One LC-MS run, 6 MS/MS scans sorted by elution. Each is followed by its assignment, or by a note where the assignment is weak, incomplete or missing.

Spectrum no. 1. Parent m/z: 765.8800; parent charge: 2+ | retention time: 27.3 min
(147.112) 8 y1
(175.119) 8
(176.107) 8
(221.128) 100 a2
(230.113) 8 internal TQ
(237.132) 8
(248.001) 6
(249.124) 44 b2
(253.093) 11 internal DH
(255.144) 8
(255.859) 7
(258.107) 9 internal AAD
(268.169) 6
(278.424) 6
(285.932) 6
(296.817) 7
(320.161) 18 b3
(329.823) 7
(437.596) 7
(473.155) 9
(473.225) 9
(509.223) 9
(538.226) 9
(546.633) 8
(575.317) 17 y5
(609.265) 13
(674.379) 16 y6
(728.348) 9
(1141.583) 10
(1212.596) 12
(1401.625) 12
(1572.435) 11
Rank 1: TFAADVDHVTQQAK
Match probability: 80%
Measured neutral mass: 1529.745 Da

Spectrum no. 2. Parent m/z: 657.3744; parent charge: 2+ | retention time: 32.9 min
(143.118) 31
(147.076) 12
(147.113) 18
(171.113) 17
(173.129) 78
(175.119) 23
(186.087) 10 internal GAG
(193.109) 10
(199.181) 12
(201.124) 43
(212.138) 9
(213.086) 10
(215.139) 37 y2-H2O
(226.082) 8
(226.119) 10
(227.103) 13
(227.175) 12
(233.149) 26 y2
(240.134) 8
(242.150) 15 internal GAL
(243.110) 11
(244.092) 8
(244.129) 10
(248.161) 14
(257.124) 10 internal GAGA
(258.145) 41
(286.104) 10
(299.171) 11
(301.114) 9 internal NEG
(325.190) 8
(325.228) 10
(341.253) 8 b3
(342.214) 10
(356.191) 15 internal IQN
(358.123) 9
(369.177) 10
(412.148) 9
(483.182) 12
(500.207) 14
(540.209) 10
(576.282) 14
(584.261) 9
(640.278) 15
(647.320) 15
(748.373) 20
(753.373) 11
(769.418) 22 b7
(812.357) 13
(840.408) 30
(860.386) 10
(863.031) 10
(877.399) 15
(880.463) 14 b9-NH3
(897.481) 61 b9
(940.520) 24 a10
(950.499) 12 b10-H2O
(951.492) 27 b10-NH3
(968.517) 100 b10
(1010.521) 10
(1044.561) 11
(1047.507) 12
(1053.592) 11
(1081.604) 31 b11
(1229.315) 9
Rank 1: KVIQNEGAGALLT
Match probability: 80%
Measured neutral mass: 1312.734 Da

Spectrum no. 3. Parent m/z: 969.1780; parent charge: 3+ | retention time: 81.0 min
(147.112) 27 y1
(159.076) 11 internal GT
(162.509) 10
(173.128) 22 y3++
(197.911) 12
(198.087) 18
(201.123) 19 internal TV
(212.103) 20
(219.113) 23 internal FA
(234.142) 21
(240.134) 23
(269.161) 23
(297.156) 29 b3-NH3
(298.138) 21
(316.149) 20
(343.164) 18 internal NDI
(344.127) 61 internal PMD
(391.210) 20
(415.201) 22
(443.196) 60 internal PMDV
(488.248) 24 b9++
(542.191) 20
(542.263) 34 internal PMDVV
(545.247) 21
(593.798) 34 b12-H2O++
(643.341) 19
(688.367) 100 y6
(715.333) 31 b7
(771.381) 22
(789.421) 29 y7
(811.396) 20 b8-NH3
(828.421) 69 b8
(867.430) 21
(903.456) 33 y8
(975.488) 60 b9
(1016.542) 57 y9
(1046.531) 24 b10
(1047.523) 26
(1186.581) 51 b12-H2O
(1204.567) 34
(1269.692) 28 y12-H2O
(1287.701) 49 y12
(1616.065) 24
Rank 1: KGQTANDIFAGTVGGTVGTILNTPMDVVK picked at isotope +1
Match probability: 90%
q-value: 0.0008 | Measured neutral mass: 2904.512 Da (M+1 peak) | Residues whose order the peaks leave open: K1-D7, G11-V17, G18-I20, P24-D26

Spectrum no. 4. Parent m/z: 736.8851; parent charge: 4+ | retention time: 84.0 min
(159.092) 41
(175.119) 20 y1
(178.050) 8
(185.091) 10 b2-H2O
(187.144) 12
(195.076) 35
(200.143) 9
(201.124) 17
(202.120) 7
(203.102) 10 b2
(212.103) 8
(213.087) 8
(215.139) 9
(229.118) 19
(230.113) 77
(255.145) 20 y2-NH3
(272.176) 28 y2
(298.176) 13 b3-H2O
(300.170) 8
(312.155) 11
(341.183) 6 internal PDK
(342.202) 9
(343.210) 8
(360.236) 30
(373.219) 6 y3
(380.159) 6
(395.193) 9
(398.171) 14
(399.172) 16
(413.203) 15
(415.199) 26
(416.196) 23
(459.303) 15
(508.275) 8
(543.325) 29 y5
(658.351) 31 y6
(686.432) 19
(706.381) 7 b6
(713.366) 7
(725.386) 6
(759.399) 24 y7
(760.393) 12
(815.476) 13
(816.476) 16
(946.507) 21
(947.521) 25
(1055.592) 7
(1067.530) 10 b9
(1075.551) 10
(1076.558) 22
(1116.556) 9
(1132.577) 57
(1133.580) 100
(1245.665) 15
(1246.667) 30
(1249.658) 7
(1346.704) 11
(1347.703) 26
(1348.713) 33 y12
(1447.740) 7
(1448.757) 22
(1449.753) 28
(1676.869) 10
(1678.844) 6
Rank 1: TTIFKDFVDIFGPDKFTNVTN[Deamidated]GITPR
Match probability: 90%
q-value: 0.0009 | Measured neutral mass: 2943.511 Da | Residues whose order the peaks leave open: I3-D6, F7-D9, I10-D14, K15-V19, G22-I23

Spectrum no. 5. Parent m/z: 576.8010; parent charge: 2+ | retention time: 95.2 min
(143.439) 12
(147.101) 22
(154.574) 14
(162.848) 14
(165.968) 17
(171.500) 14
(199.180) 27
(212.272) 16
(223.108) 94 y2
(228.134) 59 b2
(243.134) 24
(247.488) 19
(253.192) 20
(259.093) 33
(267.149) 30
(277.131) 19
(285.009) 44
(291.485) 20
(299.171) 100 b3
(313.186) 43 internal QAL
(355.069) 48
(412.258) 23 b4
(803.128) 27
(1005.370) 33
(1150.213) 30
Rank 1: VQALIEEFFG
Match probability: 80%
Measured neutral mass: 1151.587 Da

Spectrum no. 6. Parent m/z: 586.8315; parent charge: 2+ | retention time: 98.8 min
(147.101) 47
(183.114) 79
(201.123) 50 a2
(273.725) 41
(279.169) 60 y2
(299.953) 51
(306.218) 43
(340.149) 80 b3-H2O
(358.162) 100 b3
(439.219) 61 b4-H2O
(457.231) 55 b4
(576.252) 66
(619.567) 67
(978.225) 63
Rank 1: EVEVINPLFL
Match probability: 90%
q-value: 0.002 | Measured neutral mass: 1171.648 Da | Residues whose order the peaks leave open: E1-E3, I5-L8, F9-L10

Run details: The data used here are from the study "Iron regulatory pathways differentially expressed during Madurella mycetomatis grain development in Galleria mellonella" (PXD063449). The sample was taken from Madurella mycetomatis. Mycelia grown 7 days in iron-deplete medium, ground in liquid nitrogen, SDS lysis, FASP tryptic digest; 250 ng peptides on Dionex RSLCnano with Q Exactive, 2 h 13 min gradient, Top15 DDA; Proteome Discoverer search. Sample details: strain: MM55; material: mycelia; treatment: iron limitation; time: 7 days; medium: iron-deplete yeast nitrogen base with glucose and glutamine, pH 6.5; extract: SDS lysate, FASP tryptic digest. Protease: trypsin. The instrument in this experiment was Q Exactive; ions were fragmented by HCD.